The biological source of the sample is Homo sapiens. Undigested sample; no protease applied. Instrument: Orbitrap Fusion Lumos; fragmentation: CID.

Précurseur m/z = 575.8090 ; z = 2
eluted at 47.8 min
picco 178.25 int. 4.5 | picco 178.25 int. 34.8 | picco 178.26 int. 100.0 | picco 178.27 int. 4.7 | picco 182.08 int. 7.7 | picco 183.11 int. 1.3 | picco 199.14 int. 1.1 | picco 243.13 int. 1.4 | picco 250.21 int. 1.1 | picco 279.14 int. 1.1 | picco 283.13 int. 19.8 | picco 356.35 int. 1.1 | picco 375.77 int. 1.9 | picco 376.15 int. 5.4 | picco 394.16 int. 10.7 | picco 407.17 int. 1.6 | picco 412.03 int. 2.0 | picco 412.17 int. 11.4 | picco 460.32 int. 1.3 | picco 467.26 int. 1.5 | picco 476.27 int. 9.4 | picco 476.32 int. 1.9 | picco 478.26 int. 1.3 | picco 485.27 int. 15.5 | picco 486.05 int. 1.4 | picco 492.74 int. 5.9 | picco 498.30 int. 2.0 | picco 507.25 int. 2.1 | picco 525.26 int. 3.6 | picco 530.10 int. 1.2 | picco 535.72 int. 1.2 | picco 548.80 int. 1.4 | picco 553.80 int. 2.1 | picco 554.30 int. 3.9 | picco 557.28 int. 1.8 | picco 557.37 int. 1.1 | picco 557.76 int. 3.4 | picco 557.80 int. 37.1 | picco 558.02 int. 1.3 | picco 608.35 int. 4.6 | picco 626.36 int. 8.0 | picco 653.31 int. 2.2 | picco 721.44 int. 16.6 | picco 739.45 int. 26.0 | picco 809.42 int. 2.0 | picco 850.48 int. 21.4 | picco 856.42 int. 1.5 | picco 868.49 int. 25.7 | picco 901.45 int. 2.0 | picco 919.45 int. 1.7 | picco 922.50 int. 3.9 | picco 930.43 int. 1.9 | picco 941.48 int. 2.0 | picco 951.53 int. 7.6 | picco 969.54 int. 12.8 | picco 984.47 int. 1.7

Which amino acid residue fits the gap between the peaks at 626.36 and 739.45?
A gap of 113.09 fits leucine or isoleucine (L/I), residue mass 113.08.

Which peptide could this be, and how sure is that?
1) EVLRGAIETY, almost certain, 99%

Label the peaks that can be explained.
182.08 is y1; 243.13 is internal-IE; 283.13 is y2; 394.16 is y3-H2O; 412.17 is y3; 476.27 is b9-H2O^2+; 485.27 is b9^2+; 498.30 is b4; 507.25 is y4-H2O; 525.26 is y4; 608.35 is b6-H2O; 626.36 is b6; 653.31 is y6; 721.44 is b7-H2O; 739.45 is b7; 809.42 is y7; 850.48 is b8-H2O; 868.49 is b8; 922.50 is y8; 951.53 is b9-H2O; 969.54 is b9

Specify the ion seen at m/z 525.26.
m/z 525.26, ion y4, the last 4 residues (IETY), charge 1+.